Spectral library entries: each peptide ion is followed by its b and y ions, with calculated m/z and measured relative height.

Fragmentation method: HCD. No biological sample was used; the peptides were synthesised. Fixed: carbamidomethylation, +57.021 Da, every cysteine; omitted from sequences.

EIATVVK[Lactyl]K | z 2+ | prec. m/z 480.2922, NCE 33
147.113 / 47 y1 | 243.134 / 21 b2 | 273.186 / 1 y4^2 |
314.171 / 1 b3 | 323.710 / 1 y5^2 | 347.229 / 100 y2 |
359.229 / 1 y6^2 | 446.297 / 95 y3 | 545.366 / 55 y4 |
646.413 / 49 y5 | 717.451 / 79 y6 | 830.535 / 2 y7

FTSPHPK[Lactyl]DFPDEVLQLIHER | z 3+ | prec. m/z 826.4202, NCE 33
175.119 / 60 y1 | 249.123 / 19 b2 | 304.162 / 25 y2 |
441.220 / 40 y3 | 454.769 / 13 y7^2 | 554.305 / 63 y4 |
570.267 / 17 b5 | 667.389 / 60 y5 | 671.309 / 9 b11^2 |
735.830 / 23 b12^2 | 795.447 / 100 y6 | 867.436 / 11 b7 |
908.531 / 89 y7 | 954.497 / 16 y15^2 | 982.463 / 28 b8 |
1007.600 / 17 y8 | 1129.531 / 44 b9 | 1136.642 / 9 y9 |
1251.669 / 11 y10 | 1341.611 / 18 b11 | 1348.722 / 17 y11 |
1470.654 / 47 b12 | 1569.722 / 15 b13 | 1907.986 / 7 y15

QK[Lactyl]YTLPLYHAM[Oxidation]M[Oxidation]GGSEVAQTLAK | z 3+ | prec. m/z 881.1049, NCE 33
147.113 / 95 y1 | 218.150 / 100 y2 | 329.182 / 31 b2 |
863.400 / 51 y16^2 | 916.514 / 56 b7 | 1079.577 / 82 b8 |
1216.636 / 36 b9 | 1287.673 / 55 b10

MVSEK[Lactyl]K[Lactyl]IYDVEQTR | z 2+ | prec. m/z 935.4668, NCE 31
175.119 / 91 y1 | 231.116 / 49 b2 | 276.167 / 13 y2 |
318.148 / 13 b3 | 404.225 / 24 y3 | 447.191 / 9 b4 |
533.268 / 36 y4 | 632.336 / 53 y5 | 647.307 / 19 b5 |
712.375 / 13 y10^2 | 747.363 / 50 y6 | 776.896 / 1 y11^2 |
797.887 / 3 b12^2 | 847.423 / 8 b6 | 848.411 / 5 b13^2 |
910.427 / 100 y7 | 960.507 / 2 b7 | 1023.511 / 87 y8 |
1223.627 / 66 y9 | 1423.743 / 20 y10 | 1552.785 / 3 y11 |
1639.817 / 12 y12

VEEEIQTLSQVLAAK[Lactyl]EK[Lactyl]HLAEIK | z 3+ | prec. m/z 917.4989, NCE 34
147.113 / 25 y1 | 229.118 / 100 b2 | 260.197 / 23 y2 |
358.161 / 37 b3 | 389.239 / 6 y3 | 460.277 / 21 y4 |
487.203 / 45 b4 | 573.361 / 11 y5 | 600.288 / 5 b5 |
691.388 / 4 y11^2 | 710.420 / 22 y6 | 747.930 / 8 y12^2 |
797.464 / 6 y13^2 | 905.009 / 25 y15^2 | 910.536 / 19 y7 |
961.552 / 6 y16^2 | 1012.075 / 20 y17^2 | 1039.578 / 18 y8 |
1076.105 / 10 y18^2 | 1132.647 / 8 y19^2 | 1239.694 / 35 y9 |
1310.731 / 58 y10 | 1381.769 / 70 y11 | 1494.853 / 47 y12 |
1593.921 / 19 y13 | 1721.980 / 7 y14 | 1809.012 / 9 y15

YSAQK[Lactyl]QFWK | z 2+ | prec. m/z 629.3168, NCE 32
147.113 / 100 y1 | 251.103 / 64 b2 | 322.140 / 9 b3 |
333.192 / 68 y2 | 404.721 / 1 y5^2 | 450.198 / 13 b4 |
463.224 / 15 b7^2 | 468.751 / 14 y6^2 | 480.261 / 68 y3 |
504.269 / 31 y7^2 | 556.264 / 4 b8^2 | 608.319 / 58 y4 |
650.314 / 7 b5 | 808.435 / 68 y5 | 925.441 / 11 b7 |
936.494 / 53 y6 | 1007.531 / 78 y7 | 1094.563 / 47 y8 |
1111.521 / 7 b8

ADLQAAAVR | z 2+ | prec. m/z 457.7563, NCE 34
175.119 / 47 y1 | 187.071 / 13 b2 | 208.634 / 2 y4^2 |
274.187 / 16 y2 | 300.155 / 7 b3 | 345.224 / 13 y3 |
416.262 / 38 y4 | 487.299 / 100 y5 | 615.357 / 56 y6 |
728.441 / 14 y7 | 843.468 / 3 y8

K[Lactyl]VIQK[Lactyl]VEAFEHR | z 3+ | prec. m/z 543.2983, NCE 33
156.593 / 3 y2^2 | 175.119 / 25 y1 | 294.648 / 5 y4^2 |
300.192 / 31 b2 | 312.178 / 37 y2 | 330.167 / 9 y5^2 |
371.229 / 23 b5^2 | 394.688 / 3 y6^2 | 413.276 / 23 b3 |
420.763 / 2 b6^2 | 441.220 / 18 y3 | 444.222 / 1 y7^2 |
485.284 / 1 b7^2 | 541.334 / 28 b4 | 544.280 / 6 y8^2 |
588.289 / 36 y4 | 608.309 / 5 y9^2 | 659.326 / 60 y5 |
664.852 / 10 y10^2 | 714.386 / 2 y11^2 | 741.451 / 30 b5 |
788.369 / 100 y6 | 840.519 / 5 b6 | 887.437 / 36 y7 |
969.562 / 2 b7 | 1087.553 / 23 y8 | 1215.612 / 3 y9

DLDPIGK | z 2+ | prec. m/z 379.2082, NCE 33
147.113 / 12 y1 | 204.134 / 100 y2 | 207.639 / 5 y4^2 |
229.118 / 29 b2 | 317.218 / 25 y3 | 344.145 / 3 b3 |
414.271 / 86 y4 | 529.298 / 25 y5 | 642.382 / 1 y6

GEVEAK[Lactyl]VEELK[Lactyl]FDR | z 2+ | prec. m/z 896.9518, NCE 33
175.119 / 100 y1 | 187.071 / 44 b2 | 286.140 / 47 b3 |
290.146 / 24 y2 | 415.182 / 26 b4 | 437.214 / 51 y3 |
637.330 / 50 y4 | 879.457 / 33 y6 | 1008.500 / 60 y7 |
1107.568 / 50 y8 | 1378.721 / 33 y10